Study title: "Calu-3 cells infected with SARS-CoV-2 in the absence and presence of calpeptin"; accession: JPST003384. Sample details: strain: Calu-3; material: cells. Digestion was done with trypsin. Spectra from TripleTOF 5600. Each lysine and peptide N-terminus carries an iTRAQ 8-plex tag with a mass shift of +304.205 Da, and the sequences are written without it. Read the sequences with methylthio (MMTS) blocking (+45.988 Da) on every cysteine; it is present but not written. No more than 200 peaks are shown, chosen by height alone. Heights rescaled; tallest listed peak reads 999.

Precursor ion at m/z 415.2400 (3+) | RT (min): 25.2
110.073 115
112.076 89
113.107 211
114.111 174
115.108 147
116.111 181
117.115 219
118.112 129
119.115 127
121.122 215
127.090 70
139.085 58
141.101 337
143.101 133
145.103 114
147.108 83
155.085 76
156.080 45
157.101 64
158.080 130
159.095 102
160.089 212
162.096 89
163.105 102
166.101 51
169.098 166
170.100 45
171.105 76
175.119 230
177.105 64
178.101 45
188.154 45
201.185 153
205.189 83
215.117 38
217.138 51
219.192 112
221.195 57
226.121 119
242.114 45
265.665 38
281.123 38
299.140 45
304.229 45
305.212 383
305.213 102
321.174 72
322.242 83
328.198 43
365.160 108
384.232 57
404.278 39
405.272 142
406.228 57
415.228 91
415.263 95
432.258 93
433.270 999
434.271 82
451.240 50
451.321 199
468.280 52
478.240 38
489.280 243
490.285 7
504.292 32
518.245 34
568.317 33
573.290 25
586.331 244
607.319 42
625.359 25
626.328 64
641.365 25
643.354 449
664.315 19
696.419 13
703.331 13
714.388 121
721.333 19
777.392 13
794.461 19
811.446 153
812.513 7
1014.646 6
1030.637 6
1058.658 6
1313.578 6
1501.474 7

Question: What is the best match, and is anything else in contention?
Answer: QPAGPGSGIR, 99%

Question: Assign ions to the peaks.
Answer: 433.27 = b1; 643.35 = y7; 586.33 = y6; 489.28 = y5; 175.12 = y1; 117.12 = tag reporter; 121.12 = tag reporter; 113.11 = tag reporter; 116.11 = tag reporter; 114.11 = tag reporter; 811.45 = y9; 115.11 = tag reporter; 405.27 = a1; 118.11 = tag reporter; 119.12 = tag reporter; 714.39 = y8; 226.12 = int PAG; 305.21 = cleaved tag; 432.26 = y4; 434.27 = b1 M+1; 626.33 = y7-17; 406.23 = y9^2; 242.11 = int PGS; 328.20 = y3-17; 568.32 = y6-18; 641.37 = b4-17; 490.29 = y5 M+1

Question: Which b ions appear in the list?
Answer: b1.

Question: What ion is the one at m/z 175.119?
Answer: The signal at m/z 175.119 corresponds to y1, namely the last residue (R), charge 1+.

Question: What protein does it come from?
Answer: Inactive C-alpha-formylglycine-generating enzyme 2 (SUMF2, Q8NBJ7), residues 128 to 137.